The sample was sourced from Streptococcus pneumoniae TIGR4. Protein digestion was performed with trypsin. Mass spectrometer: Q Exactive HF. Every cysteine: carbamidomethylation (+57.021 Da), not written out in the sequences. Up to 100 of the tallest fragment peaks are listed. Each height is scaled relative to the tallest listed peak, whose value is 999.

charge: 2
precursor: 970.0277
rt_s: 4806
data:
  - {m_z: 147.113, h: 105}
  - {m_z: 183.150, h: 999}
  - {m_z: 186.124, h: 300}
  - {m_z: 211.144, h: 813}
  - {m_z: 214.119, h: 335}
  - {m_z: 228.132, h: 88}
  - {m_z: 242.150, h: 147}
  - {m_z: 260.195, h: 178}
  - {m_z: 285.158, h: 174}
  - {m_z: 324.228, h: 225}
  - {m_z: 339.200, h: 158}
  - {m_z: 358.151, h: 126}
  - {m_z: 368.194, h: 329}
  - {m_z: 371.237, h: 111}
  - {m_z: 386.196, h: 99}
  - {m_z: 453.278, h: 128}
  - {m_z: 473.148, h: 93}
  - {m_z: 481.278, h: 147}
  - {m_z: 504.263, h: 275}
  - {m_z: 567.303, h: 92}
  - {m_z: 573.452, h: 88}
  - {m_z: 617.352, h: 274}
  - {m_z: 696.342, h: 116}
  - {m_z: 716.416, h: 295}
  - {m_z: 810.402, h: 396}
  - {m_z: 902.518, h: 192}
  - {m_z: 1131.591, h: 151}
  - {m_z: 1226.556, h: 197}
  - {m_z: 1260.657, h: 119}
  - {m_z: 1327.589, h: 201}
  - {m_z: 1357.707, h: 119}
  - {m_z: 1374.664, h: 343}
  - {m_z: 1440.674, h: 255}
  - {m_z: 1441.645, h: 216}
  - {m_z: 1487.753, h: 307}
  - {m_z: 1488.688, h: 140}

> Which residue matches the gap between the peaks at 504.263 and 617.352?
Gap: 113.089 | Match: leucine or isoleucine (L/I) | Residue mass: 113.084

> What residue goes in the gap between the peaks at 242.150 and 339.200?
Gap: 97.050 | Match: proline (P) | Residue mass: 97.053

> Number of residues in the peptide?
The peptide is 18 residues long.

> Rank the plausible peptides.
GAIPIINENDSVVIDELK 0.99

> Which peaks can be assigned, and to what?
[(147.113, "y_1"), (260.195, "y_2"), (504.263, "y_4"), (617.352, "y_5"), (716.416, "y_6"), (902.518, "y_8"), (1131.591, "y_10"), (1374.664, "y_12"), (1487.753, "y_13"), (242.150, "b_3"), (339.200, "b_4"), (324.228, "int. IPI")]

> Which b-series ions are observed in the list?
b3 and b4.

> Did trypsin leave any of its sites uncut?
Count: 0.

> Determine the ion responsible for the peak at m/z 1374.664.
The ion at m/z 1374.664 is y_12, corresponding to the last 12 residues (NENDSVVIDELK), charge 1+.

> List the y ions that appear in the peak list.
y1, y2, y4, y5, y6, y8, y10, y12 and y13.